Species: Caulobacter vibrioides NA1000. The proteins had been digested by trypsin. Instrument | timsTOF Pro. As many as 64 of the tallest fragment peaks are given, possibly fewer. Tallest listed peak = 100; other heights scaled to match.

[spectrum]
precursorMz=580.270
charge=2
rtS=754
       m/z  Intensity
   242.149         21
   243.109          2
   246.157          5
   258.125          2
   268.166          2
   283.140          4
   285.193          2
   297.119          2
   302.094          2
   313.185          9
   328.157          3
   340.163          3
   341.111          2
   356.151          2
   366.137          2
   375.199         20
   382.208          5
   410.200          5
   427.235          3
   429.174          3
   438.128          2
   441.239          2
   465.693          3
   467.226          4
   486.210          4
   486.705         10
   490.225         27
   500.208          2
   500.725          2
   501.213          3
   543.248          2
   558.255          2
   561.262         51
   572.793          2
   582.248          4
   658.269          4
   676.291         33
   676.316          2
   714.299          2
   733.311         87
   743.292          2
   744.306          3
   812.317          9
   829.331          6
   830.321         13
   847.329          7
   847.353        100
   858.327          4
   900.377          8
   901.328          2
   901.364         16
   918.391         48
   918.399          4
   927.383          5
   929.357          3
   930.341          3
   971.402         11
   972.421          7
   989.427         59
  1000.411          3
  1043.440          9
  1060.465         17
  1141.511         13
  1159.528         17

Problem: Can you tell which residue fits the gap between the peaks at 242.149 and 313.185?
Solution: The match is alanine (A): gap 71.036, residue mass 71.037.

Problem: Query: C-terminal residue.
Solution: Arginine (R).

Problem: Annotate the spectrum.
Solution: y2 +AR (246.157) | y3 +E (375.199) | y4 +D (490.225) | y5 +A (561.262) | y6 +D (676.291) | y7 +G (733.311) | y8 +N (847.353) | y9 +A (918.391) | y10 +A (989.427) | y11 +A (1060.465) | b3 +VAA (242.149) | b4 +A (313.185) | y5-H2O (543.248) | y8-NH3 (830.321) | y9-H2O (900.377) | y9-NH3 (901.364) | y10-H2O++ (486.210) | y10-NH3++ (486.705) | y11-NH3 (1043.440) | b5-NH3 (410.200) | b6-NH3 (467.226) | b7-NH3 (582.248) | a4 (285.193) | prec (1159.528) | internal ANG (243.109)

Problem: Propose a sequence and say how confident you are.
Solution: {"VAAANGDADEAR": "99%"}